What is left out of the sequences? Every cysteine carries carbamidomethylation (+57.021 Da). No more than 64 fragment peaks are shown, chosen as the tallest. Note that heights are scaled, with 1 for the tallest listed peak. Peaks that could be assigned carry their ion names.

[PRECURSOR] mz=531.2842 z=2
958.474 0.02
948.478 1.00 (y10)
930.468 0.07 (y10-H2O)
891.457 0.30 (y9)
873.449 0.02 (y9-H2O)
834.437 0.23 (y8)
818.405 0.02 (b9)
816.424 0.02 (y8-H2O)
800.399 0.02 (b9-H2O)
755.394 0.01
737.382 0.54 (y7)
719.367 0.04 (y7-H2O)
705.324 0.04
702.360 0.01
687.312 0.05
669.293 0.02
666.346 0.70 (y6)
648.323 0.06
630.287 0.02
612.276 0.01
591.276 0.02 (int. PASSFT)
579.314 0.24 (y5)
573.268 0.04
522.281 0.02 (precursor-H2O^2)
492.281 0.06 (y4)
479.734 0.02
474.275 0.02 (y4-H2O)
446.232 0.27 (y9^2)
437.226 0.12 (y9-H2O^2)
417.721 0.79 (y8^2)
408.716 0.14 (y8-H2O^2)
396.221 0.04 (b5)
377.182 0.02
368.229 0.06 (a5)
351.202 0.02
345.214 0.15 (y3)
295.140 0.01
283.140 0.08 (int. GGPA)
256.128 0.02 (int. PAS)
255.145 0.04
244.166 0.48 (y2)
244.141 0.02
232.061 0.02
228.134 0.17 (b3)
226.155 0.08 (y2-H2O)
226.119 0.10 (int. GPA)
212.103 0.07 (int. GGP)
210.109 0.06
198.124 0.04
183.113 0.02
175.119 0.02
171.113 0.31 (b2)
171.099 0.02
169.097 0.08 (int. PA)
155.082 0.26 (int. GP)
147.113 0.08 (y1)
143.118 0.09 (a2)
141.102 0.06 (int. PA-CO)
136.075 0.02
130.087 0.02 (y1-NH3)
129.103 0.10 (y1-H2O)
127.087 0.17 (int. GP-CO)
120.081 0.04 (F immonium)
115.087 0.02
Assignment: LGGPASSFTPK
Estimated confidence: 99%
PTMs: none
Chemical formula: C48H76N12O15
Monoisotopic mass: 1060.5553 Da
Cleavages seen: 10 of 10
Protein match: Endothelial transcription factor GATA-2 (GATA2, P23769)
Location: 271-281
Taxon: Homo sapiens
Neutral mass: 1060.554 Da
Order not fixed by the main ion series: none

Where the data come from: The sample is from Homo sapiens. Fragmentation technique: HCD.